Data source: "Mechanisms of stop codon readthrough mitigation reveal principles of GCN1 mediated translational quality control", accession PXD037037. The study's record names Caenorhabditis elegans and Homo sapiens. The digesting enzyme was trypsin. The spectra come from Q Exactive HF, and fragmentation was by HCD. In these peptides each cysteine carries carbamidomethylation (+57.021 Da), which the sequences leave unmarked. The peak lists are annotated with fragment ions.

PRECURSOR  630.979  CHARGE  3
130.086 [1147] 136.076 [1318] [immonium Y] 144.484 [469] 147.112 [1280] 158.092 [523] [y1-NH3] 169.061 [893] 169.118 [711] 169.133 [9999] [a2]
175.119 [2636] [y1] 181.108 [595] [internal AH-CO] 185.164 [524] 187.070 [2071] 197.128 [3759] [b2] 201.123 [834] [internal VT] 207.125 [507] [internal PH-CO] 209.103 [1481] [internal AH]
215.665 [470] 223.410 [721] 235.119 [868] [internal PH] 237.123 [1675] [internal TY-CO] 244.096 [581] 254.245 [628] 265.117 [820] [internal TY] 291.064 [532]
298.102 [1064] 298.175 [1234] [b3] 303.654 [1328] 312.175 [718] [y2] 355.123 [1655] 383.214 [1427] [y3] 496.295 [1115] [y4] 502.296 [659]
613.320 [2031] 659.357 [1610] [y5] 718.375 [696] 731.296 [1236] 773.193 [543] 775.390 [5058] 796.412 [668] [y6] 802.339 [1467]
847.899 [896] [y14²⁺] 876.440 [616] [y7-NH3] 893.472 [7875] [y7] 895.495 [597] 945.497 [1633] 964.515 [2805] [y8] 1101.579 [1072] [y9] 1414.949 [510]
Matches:
- PVTYEEAHAPHYIAHR, 99%
Chemical formula: C86H123N25O24 | Share of listed intensity explained: 61% | Backbone bonds with an ion: 11 of 15 | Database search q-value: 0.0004